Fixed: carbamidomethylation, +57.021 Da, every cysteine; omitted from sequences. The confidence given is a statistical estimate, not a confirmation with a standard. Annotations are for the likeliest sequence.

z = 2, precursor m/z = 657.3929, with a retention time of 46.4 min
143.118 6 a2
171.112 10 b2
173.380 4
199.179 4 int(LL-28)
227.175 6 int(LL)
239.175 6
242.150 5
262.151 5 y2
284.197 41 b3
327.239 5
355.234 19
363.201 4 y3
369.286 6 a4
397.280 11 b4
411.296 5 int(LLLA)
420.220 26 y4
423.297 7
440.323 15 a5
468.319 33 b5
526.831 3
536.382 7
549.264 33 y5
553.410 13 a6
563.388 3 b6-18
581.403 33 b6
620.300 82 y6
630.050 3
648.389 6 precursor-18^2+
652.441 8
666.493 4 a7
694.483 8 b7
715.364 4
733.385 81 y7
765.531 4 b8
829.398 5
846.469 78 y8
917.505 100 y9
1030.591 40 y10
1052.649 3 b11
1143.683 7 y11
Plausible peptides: {"GLLLALLAEGTSR": "near certain"}
Elemental formula: C58H104N16O18; Intensity explained: 90%; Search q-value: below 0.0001; From protein: 3-phosphoshikimate 1-carboxyvinyltransferase (aroA1, A0A0D8FSU7); Protein positions: 28-40; Precursor neutral mass: 1312.771 Da; Residues whose order the peaks leave open: G1-L2, S12-R13

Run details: The sample derives from Ferrimicrobium acidiphilum DSM 19497. Sample conditions: strain: DSM 19497; material: cells. Digestion enzyme: trypsin. The spectra come from Orbitrap Fusion, and fragmentation was by HCD.